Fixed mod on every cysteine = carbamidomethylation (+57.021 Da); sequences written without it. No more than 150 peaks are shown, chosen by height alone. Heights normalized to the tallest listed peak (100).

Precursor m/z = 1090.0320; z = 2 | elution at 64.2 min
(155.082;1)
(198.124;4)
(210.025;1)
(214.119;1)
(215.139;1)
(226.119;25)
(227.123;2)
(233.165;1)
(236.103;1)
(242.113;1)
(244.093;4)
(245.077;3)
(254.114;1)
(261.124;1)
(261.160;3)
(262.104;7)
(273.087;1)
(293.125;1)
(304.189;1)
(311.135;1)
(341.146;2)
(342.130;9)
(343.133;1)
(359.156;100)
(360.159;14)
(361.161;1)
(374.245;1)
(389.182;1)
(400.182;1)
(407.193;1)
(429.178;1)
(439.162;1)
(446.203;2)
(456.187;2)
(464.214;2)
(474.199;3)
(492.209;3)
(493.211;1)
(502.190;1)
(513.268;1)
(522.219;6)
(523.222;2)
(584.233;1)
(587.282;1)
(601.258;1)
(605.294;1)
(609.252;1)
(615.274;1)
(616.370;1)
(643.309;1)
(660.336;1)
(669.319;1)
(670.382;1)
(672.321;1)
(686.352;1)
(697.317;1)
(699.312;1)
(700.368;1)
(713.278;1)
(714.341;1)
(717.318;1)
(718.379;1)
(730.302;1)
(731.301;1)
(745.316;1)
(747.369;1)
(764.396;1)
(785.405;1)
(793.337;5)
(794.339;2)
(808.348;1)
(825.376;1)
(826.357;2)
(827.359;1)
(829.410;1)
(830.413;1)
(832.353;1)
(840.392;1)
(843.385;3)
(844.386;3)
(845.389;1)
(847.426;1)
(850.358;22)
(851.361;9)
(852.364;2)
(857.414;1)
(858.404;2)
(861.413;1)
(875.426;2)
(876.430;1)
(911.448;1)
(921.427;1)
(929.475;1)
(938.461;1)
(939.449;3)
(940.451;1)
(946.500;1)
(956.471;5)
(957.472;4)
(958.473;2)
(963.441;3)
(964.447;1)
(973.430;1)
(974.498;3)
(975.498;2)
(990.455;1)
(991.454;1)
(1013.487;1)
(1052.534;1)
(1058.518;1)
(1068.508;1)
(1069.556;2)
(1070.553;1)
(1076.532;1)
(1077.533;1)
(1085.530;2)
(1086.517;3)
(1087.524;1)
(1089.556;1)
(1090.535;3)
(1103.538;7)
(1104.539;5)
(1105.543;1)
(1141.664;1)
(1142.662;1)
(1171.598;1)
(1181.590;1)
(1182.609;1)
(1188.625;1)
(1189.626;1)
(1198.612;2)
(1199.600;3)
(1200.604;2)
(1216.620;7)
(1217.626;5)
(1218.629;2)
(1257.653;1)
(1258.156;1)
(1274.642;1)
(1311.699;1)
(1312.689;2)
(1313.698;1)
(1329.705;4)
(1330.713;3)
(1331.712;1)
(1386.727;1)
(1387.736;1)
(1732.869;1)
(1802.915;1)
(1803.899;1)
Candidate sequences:
* FLIGNDSQVELIGPSSYPQD: 0.99
Modifications: none
Monoisotopic mass: 2178.0481 Da
Error: +0.6 ppm
Matched intensity: 76%
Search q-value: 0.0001
From protein: Glucose-1-phosphate thymidylyltransferase (rfbA, Q55689)
Residues: 374-393
Order not shown by the fragments: F1-L2, G4-D6, P14-S15, Q19-D20
Ions assigned:
mz,ion
155.082,int(GP)
198.124,int(PQ-CO)
226.119,int(PQ)
227.123,int(PQ) isotope
233.165,a2
242.113,int(GPS)
244.093,y2-H2O
245.077,y2-NH3
261.124,int(YP)
261.160,b2
262.104,y2
341.146,y3-H2O
342.130,y3-NH3
343.133,y3-NH3 isotope
359.156,y3
360.159,y3 isotope
361.161,y3 2nd isotope
374.245,b3
389.182,int(YPQ)
400.182,int(IGND)
522.219,y4
523.222,y4 isotope
609.252,y5
643.309,b6-NH3
660.336,b6
747.369,b7
793.337,y7
794.339,y7 isotope
832.353,y8-H2O
847.426,a8
850.358,y8
851.361,y8 isotope
852.364,y8 2nd isotope
857.414,b8-H2O
858.404,b8-NH3
875.426,b8
876.430,b8 isotope
946.500,a9
963.441,y9
964.447,y9 isotope
974.498,b9
975.498,b9 isotope
1058.518,y10-H2O
1076.532,y10
1077.533,y10 isotope
1085.530,b10-H2O
1086.517,b10-NH3
1087.524,b10-NH3 isotope
1103.538,b10
1104.539,b10 isotope
1105.543,b10 2nd isotope
1188.625,a11
1189.626,a11 isotope
1198.612,b11-H2O
1199.600,b11-NH3
1200.604,b11-NH3 isotope
1216.620,b11
1217.626,b11 isotope
1218.629,b11 2nd isotope
1311.699,b12-H2O
1312.689,b12-NH3
1313.698,b12-NH3 isotope
1329.705,b12
1330.713,b12 isotope
1331.712,b12 2nd isotope
1386.727,b13
1387.736,b13 isotope

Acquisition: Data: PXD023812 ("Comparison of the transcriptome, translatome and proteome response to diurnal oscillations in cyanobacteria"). Source species: Synechocystis sp. PCC 6803 substr. GT-I. Sample conditions: strain: PCC 6803 substrain GT-I; material: cells; medium: BG-11; setting: turbidostat photobioreactor, artificial day-night light regime, 7% CO2. Proteins were digested with trypsin. Instrument: Q Exactive HF, HCD.